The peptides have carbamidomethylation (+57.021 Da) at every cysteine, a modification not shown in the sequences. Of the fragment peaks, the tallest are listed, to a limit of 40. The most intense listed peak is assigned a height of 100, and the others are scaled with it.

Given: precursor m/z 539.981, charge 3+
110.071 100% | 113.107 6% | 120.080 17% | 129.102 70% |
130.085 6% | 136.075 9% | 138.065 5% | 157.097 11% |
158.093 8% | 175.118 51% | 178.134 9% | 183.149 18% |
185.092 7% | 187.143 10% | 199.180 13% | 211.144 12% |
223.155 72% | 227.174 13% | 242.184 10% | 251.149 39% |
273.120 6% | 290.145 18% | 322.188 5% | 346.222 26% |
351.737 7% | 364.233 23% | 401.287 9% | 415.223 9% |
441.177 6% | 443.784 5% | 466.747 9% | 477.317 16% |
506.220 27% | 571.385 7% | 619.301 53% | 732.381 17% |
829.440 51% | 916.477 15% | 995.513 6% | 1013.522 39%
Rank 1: HILLKPSPILSEDR
Posterior probability: 0.99
Chemical formula: C73H124N20O21 | Explained intensity: 80% | Bonds covered: 11 of 13 | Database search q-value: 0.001 | Measured neutral mass: 1616.921 Da | Order taken from the database: H1-I2, S11-E12
Fragment annotation: imm. H = 110.071 | internal PS-CO = 157.097 | y1-NH3 = 158.093 | y1 = 175.118 | internal PI-CO = 183.149 | internal PS = 185.092 | internal IL-CO = 199.180 | internal PI = 211.144 | a2 = 223.155 | internal IL = 227.174 | internal LK = 242.184 | b2 = 251.149 | y2-NH3 = 273.120 | y2 = 290.145 | b3-H2O = 346.222 | b6^2 = 351.737 | b3 = 364.233 | y7^2 = 415.223 | b8^2 = 443.784 | b4 = 477.317 | y4 = 506.220 | y5 = 619.301 | y6 = 732.381 | y7 = 829.440 | y8 = 916.477 | y9-H2O = 995.513 | y9 = 1013.522

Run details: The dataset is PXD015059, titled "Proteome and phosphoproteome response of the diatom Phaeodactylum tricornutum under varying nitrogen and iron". The diatom Phaeodactylum tricornutum was grown under varying iron levels over a diel cycle, or under short-term nitrogen changes with different nitrogen sources. The proteome and phosphoproteome were profiled with iTRAQ labelling to find phosphorylation changes tied to nutrient status. Conditions of this sample: organism: Phaeodactylum tricornutum; material: cells. Enzymatic digestion was performed using trypsin. Acquisition was done on LTQ Orbitrap Velos.